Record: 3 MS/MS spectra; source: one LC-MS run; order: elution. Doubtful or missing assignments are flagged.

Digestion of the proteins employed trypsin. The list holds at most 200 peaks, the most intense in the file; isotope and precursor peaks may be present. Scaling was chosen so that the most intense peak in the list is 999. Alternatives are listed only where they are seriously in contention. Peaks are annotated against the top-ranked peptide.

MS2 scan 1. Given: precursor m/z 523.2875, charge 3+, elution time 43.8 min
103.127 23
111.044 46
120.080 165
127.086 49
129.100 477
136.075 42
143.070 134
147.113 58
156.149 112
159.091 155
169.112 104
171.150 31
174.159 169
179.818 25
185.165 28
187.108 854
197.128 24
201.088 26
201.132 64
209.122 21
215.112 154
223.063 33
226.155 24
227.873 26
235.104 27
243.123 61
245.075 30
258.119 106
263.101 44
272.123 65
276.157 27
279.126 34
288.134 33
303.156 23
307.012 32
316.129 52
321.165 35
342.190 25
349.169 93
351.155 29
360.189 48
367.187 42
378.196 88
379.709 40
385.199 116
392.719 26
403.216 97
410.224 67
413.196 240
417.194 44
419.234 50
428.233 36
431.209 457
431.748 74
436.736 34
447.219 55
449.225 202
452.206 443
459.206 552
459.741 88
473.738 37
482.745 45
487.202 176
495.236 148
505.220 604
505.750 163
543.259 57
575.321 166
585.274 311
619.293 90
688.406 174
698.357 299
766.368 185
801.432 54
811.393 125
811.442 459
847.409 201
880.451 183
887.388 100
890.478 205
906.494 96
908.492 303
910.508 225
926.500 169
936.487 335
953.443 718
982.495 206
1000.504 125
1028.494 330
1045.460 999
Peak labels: 147.11 = y1 +K, 276.16 = y2 +E, 619.29 = y5 +DEV, 766.37 = y6 +F, 226.16 = b2 +KP, 575.32 = b5 +YSV, 688.41 = b6 +L, 120.08 = immonium F, 136.08 = immonium Y
Sequence: KPYSVLLFDEVEK as its M+1 isotope
Probability correct: 60%

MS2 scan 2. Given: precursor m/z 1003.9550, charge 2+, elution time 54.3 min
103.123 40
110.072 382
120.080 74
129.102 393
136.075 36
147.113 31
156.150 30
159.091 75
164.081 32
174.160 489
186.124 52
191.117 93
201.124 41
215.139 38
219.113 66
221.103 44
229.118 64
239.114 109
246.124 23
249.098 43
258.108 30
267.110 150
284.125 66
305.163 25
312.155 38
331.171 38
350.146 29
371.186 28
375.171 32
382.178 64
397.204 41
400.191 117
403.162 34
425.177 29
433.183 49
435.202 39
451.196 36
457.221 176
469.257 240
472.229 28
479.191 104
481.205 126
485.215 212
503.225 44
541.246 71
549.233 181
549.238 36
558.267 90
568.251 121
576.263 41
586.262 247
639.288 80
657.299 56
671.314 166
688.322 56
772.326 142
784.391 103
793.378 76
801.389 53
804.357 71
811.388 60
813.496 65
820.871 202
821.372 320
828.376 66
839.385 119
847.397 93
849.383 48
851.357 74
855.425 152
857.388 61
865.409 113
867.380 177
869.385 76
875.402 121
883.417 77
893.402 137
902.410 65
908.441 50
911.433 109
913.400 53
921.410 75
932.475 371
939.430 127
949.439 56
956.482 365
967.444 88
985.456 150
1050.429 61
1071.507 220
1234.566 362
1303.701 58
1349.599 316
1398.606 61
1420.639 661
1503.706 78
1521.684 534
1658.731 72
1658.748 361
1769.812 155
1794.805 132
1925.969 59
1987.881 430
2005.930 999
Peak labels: 469.26 = y3 +FFR, 671.31 = y5 +SD, 784.39 = y6 +I, 956.48 = y8 +TA, 1071.51 = y9 +D, 1234.57 = y10 +Y, 1349.60 = y11 +D, 1420.64 = y12 +A, 1521.68 = y13 +T, 1658.75 = y14 +H, 219.11 = b2 +AF, 485.22 = b4 +EH, 586.26 = b5 +T, 657.30 = b6 +A, 772.33 = b7 +D, 305.16 = y2-NH3, 820.87 = y14-H2O++, 568.25 = b5-H2O, 639.29 = b6-H2O, 191.12 = a2, 457.22 = a4, 558.27 = a5, 201.12 = internal-IS, 221.10 = internal-HT-H2O, 239.11 = internal-HT, 249.10 = internal-EH-H2O, 267.11 = internal-EH, 425.18 = internal-HTAD, 110.07 = immonium H, 120.08 = immonium F, 136.08 = immonium Y, 821.37 = y14-H2O++ isotope
Sequence: AFEHTADYDTAISDFFR as its M+1 isotope
Probability correct: 99%
Molecular formula: C91H124N22O30

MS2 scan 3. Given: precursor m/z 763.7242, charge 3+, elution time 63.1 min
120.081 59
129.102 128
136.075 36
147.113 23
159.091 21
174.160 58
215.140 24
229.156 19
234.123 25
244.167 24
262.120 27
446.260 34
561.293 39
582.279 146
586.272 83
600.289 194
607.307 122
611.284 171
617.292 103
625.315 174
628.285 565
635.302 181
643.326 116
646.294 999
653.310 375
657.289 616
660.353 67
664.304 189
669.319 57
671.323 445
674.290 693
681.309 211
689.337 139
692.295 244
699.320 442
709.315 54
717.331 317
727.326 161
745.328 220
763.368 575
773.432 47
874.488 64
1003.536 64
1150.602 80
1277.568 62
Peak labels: 147.11 = y1 +K, 446.26 = y4 +GEI, 561.29 = y5 +D, 660.35 = y6 +V, 773.43 = y7 +I, 874.49 = y8 +T, 1003.54 = y9 +E, 1150.60 = y10 +F, 129.10 = y1-H2O, 643.33 = y6-NH3, 120.08 = immonium F, 136.08 = immonium Y
Sequence: IKENYTQM[Oxidation]IFETIVDGEIK as its M+2 isotope
Probability correct: 90%
Molecular formula: C102H163N23O34S